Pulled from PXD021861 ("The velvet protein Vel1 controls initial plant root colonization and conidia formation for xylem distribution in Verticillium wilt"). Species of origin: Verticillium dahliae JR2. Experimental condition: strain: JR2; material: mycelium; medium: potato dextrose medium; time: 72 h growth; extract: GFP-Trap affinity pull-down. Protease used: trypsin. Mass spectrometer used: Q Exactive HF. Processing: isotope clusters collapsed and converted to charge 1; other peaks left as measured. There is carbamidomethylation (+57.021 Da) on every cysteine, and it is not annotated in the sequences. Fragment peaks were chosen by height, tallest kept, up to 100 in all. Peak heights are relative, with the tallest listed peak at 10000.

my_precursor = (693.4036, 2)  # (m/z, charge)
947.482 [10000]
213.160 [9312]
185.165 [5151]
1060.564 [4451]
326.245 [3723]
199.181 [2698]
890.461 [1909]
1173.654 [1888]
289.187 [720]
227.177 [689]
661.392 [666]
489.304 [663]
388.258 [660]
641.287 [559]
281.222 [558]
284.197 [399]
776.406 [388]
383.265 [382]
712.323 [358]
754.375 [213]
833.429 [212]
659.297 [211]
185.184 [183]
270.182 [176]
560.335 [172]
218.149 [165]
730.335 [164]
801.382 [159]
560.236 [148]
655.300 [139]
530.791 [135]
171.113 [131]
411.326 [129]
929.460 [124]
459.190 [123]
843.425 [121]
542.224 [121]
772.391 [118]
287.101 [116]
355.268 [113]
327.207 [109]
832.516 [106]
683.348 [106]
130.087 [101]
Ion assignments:
* 947.482 = y11
* 213.160 = b2
* 185.165 = a2
* 1060.564 = y12
* 326.245 = b3
* 199.181 = int. II-CO
* 890.461 = y10
* 1173.654 = y13
* 289.187 = y3
* 227.177 = int. II
* 661.392 = y7
* 489.304 = y5
* 388.258 = y4
* 284.197 = int. IIG
* 776.406 = y8
* 383.265 = int. VIIG
* 833.429 = y9
* 560.335 = y6
* 218.149 = y2
* 530.791 = y12(2+)
* 171.113 = int. IG
* 929.460 = y11-H2O
* 287.101 = int. GGGD
* 130.087 = y1-NH3
Peptide: IVIIGGGDTATVAAK
Chance of being right: 99%
Mods: none
Calculated monoisotopic mass: 1384.7926 Da
Precursor mass error: +0.0 ppm
Backbone bonds with an ion: 12 of 14
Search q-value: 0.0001
Observed mass: 1384.793 Da
Stretches of unproven order: I1-V2, A14-K15